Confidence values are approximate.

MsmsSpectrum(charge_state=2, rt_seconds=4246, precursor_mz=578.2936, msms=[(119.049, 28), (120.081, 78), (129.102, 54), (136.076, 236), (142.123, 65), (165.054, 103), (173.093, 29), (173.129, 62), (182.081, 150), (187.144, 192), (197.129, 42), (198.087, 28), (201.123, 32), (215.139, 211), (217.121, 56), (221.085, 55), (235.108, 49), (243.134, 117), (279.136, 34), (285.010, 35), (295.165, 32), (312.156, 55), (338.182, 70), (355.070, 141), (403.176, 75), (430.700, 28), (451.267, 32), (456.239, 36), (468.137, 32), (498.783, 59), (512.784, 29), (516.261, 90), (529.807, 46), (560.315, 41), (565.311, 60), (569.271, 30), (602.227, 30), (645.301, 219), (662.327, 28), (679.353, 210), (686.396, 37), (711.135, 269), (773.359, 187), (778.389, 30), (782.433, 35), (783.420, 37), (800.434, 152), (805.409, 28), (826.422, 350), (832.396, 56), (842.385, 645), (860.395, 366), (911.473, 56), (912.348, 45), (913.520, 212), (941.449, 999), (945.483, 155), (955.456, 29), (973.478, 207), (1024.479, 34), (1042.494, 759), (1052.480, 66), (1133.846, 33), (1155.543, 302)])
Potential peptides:
- ITDFNNIRY (prob. 99%)
Monoisotopic mass: 1154.5720 Da; Error: +0.5 ppm; Intensity explained: 43%; Taxon: Homo sapiens; Precursor neutral mass: 1154.573 Da; Stretches of unproven order: none
Fragment matches: Imm-F at 120.081 | Imm-Y at 136.076 | y1 at 182.081 | a2 at 187.144 | b2-H2O at 197.129 | b2 at 215.139 | b3-H2O at 312.156 | y2 at 338.182 | y3 at 451.267 | y4 at 565.311 | y5-NH3 at 662.327 | y5 at 679.353 | y6 at 826.422 | y7 at 941.449 | y8-H2O at 1024.479 | y8 at 1042.494

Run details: The biological source of the sample is Homo sapiens. Recorded for this sample: material: primary tumor tissue (large intestine); clinical group: mucinous adenocarcinoma; extract: HLA class I peptides (W6/32 immunoprecipitation). The peptides were not produced by a protease digestion step. Spectrometer: Orbitrap Ascend.